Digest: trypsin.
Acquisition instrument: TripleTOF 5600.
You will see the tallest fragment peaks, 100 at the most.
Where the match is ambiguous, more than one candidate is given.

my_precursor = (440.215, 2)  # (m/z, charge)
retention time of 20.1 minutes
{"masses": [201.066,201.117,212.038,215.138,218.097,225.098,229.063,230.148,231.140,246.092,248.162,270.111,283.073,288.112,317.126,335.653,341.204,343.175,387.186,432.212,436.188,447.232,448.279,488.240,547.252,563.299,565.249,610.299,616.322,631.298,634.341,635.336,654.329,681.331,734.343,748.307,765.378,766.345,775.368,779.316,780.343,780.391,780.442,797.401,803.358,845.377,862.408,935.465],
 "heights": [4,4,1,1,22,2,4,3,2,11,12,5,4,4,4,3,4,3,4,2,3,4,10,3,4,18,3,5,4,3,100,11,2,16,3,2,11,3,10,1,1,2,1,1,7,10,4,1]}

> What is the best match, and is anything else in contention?
  NMADTVTK: confident

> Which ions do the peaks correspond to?
a2: 218.10
b2-NH3: 229.06
y2-H2O: 230.15
b2: 246.09
y2: 248.16
b3: 317.13
int ADTV: 387.19
y4: 448.28
y5: 563.30
y6-H2O: 616.32
y6: 634.34
y7: 765.38

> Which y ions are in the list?
y2, y4, y5, y6 and y7.

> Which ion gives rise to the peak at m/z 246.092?
m/z: 246.092 | Ion: b2 | Description: the first 2 residues (NM), charge 1+